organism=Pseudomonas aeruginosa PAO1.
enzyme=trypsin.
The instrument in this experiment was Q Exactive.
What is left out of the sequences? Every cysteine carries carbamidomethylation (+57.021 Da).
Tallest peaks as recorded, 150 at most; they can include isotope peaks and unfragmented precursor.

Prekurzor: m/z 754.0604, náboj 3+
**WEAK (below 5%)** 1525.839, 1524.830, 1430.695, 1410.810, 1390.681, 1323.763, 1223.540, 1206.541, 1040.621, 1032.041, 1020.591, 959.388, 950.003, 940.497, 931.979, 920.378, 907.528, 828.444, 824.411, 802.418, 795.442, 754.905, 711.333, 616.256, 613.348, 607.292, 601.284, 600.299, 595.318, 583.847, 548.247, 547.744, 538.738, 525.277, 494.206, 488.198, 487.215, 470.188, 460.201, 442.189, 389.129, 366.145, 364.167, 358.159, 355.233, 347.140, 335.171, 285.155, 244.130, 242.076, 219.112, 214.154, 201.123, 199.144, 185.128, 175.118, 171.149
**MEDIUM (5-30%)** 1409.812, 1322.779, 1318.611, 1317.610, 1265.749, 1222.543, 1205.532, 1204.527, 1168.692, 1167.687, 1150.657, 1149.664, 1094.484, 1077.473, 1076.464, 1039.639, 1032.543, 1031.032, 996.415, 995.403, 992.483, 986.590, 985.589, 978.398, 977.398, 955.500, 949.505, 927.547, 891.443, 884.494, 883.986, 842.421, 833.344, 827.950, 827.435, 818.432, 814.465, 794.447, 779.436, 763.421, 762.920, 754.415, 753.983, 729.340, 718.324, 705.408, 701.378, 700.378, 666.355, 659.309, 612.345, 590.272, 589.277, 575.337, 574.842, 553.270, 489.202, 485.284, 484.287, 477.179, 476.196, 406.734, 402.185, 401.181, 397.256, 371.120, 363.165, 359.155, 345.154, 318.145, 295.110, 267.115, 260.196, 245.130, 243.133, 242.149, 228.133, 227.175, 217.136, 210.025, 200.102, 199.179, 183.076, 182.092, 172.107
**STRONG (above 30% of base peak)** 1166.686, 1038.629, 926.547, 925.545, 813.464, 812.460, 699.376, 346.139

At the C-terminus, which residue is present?
It is lysine (K).

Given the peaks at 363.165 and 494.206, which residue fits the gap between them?
Delta = 131.041; match: methionine (M) (residue mass 131.040).

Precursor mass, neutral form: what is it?
2259.159 Da, which is the difference m/z − 1.00728 multiplied by 3.

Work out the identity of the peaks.
260.196 [y(2)], 397.256 [y(3)], 484.287 [y(4)], 612.345 [y(5)], 699.376 [y(6)], 812.460 [y(7)], 406.734 [y(7)^2], 925.545 [y(8)], 1038.629 [y(9)], 1166.686 [y(10)], 583.847 [y(10)^2], 1265.749 [y(11)], 1322.779 [y(12)], 1409.812 [y(13)], 705.408 [y(13)^2], 1524.830 [y(14)], 762.920 [y(14)^2], 827.435 [y(15)^2], 883.986 [y(16)^2], 949.505 [y(17)^2], 1031.032 [y(18)^2], 200.102 [b(2)], 363.165 [b(3)], 494.206 [b(4)], 607.292 [b(5)], 995.403 [b(9)], 1094.484 [b(10)], 1222.543 [b(11)], 595.318 [y(5)-NH3], 794.447 [y(7)-H2O], 907.528 [y(8)-H2O], 1149.664 [y(10)-NH3], 574.842 [y(10)-H2O^2], 575.337 [y(10)-NH3^2], 818.432 [y(15)-H2O^2], 940.497 [y(17)-H2O^2], 182.092 [b(2)-H2O], 183.076 [b(2)-NH3], 345.154 [b(3)-H2O], 346.139 [b(3)-NH3], 476.196 [b(4)-H2O], 477.179 [b(4)-NH3], 589.277 [b(5)-H2O], 718.324 [b(6)-H2O], 833.344 [b(7)-H2O], 920.378 [b(8)-H2O], 977.398 [b(9)-H2O], 1076.464 [b(10)-H2O], 1204.527 [b(11)-H2O], 1317.610 [b(12)-H2O], 1430.695 [b(13)-H2O], 992.483 [b(18)-NH3^2], 172.107 [a(2)], 335.171 [a(3)], 199.179 [internal LL-CO], 201.123 [internal LS], 214.154 [internal QL-CO], 217.136 [internal ML-CO], 227.175 [internal LL], 228.133 [internal VQ], 242.149 [internal QL], 243.133 [internal LE], 244.130 [internal SGV], 245.130 [internal ML], 267.115 [internal YM-CO], 285.155 [internal GVQ], 295.110 [internal YM], 355.233 [internal QLL], 358.159 [internal LED], 359.155 [internal DSGV], 366.145 [internal AYM], 389.129 [internal EDSG], 489.202 [internal MLED], 347.140 [b(3)-NH3 M+1], 364.167 [b(3) M+1], 613.348 [y(5) M+1], 700.378 [y(6) M+1], 701.378 [y(6) M+2], 763.421 [y(14)^2 M+1], 813.464 [y(7) M+1], 814.465 [y(7) M+2], 884.494 [y(16)^2 M+1], 926.547 [y(8) M+1], 927.547 [y(8) M+2], 950.003 [y(17)^2 M+1], 978.398 [b(9)-H2O M+1], 996.415 [b(9) M+1], 1039.639 [y(9) M+1], 1077.473 [b(10)-H2O M+1], 1167.687 [y(10) M+1], 1168.692 [y(10) M+2], 1205.532 [b(11)-H2O M+1], 1206.541 [b(11)-H2O M+2], 1223.540 [b(11) M+1], 1318.611 [b(12)-H2O M+1], 1410.810 [y(13) M+1], 1525.839 [y(14) M+1]

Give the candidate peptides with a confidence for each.
QAYMLEDSGVQLLLSQSHLK [99%]

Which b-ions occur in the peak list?
b2, b3, b4, b5, b9, b10 and b11.

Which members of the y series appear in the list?
y2, y3, y4, y5, y6, y7, y8, y9, y10, y11, y12, y13, y14, y15, y16, y17 and y18.

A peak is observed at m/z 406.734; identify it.
The signal at m/z 406.734 is annotated y(7)^2: the last 7 residues (LSQSHLK), charge 2+.